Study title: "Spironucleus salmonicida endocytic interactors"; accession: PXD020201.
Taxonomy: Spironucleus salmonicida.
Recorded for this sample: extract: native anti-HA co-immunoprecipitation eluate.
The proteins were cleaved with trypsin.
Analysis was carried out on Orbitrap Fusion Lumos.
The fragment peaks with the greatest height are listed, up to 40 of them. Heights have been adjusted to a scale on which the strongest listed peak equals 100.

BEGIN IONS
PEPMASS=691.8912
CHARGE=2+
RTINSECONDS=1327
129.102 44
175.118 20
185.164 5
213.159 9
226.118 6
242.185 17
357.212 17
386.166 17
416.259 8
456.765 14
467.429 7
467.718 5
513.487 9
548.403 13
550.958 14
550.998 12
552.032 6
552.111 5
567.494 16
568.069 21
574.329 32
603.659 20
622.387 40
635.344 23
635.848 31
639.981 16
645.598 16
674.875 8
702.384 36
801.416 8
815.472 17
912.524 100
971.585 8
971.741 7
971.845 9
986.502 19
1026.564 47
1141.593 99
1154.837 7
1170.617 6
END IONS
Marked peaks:
175.118,y_1 +R
416.259,y_3 +IQ
574.329,y_5 +SA
702.384,y_6 +Q
815.472,y_7 +L
912.524,y_8 +P
456.765,y_8++
1026.564,y_9 +N
1141.593,y_10 +D
635.344,y_11++ +K
242.185,b_2 +LK
357.212,b_3 +D
635.848,y_11++ isotope
Call: LKDNPLQSAIQR
Probability: 0.99
Formula: C59H103N19O19 | Monoisotopic mass: 1381.7678 Da | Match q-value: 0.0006 | Organism: Spironucleus salmonicida | Order not fixed by the main ion series: S8-A9, I10-Q11